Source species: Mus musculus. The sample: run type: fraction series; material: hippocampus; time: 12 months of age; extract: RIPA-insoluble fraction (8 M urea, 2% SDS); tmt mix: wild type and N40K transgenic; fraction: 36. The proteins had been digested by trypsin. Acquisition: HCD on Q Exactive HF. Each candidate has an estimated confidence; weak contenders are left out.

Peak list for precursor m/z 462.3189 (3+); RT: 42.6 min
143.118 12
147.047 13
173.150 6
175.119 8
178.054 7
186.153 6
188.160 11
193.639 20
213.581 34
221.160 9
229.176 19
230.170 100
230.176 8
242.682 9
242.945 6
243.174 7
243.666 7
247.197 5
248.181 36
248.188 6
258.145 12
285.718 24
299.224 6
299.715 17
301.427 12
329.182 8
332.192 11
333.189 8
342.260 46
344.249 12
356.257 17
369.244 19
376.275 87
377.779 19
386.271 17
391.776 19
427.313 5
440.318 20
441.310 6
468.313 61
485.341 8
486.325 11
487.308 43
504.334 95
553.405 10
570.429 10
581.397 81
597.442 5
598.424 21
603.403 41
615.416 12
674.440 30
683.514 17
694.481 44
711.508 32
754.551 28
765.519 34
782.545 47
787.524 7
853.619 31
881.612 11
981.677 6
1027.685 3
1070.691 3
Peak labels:
193.64,b1 2+
230.17,intact tag
243.17,b2 2+
299.72,b3 2+
356.26,b4 2+
376.28,y1
386.27,b1
391.78,b5 2+
441.31,b6 2+
468.31,b2-NH3
485.34,b2
486.33,y2-H2O
487.31,y2-NH3
504.33,y2
570.43,a3
581.40,b3-NH3
598.42,b3
603.40,y3
674.44,y4
683.51,a4
694.48,b4-NH3
711.51,b4
754.55,a5
765.52,b5-NH3
782.55,b5
787.52,y5
853.62,a6
881.61,b6
Matches:
#1 (+229.16)-RVLLAVQK(+229.16)	confident, 99%
PTMs: a TMT 6/10/11-plex tag on the N-terminus and a TMT 6/10/11-plex tag on K8 | Precursor error: +1.2 ppm | Intensity explained: 68% | Bonds covered: 7 of 7 | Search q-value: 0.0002 | Protein match: Centrosome-associated protein ALMS1 (Alms1, Q8K4E0) | Protein positions: 3182-3189